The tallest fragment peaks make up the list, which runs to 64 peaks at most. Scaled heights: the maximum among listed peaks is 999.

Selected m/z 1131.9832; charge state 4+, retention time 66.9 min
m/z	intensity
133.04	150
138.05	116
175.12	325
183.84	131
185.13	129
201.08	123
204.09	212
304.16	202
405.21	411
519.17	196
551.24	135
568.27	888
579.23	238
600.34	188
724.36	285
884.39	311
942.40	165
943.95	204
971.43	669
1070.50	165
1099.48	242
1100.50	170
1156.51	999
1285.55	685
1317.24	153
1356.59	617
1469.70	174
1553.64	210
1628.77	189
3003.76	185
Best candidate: ALSM(ox)C(cam)PPSPLGC(cam)ELVKEPGC(cam)GC(cam)C(cam)M(ox)TC(cam)ALAEGQSC(cam)GVYTER, 90%
Modifications: oxidation on M4, carbamidomethylation on C5, carbamidomethylation on C12, carbamidomethylation on C20, carbamidomethylation on C22, carbamidomethylation on C23, oxidation on M24, carbamidomethylation on C26 and carbamidomethylation on C34
Molecular formula: C181H294N52O65S9
Theoretical neutral mass: 4523.8785 Da
Precursor mass error: +5.6 ppm
Share of listed intensity explained: 73%
Bonds covered: 15 of 39
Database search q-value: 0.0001
Fragment matches:
175.12 y1
304.16 y2
405.21 y3
568.27 y4
724.36 y6
884.39 y7
971.43 y8
1099.48 y9
1156.51 y10
1285.55 y11
1356.59 y12
185.13 b2
579.23 b5
1070.50 b10
1100.50 b20^2+
133.04 C(cam) immonium

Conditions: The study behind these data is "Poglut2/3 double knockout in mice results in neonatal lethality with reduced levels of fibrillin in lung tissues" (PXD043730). Species sampled: Mus musculus. Proteins were cut into peptides with trypsin. Precursors were fragmented using HCD; instrument: Q Exactive.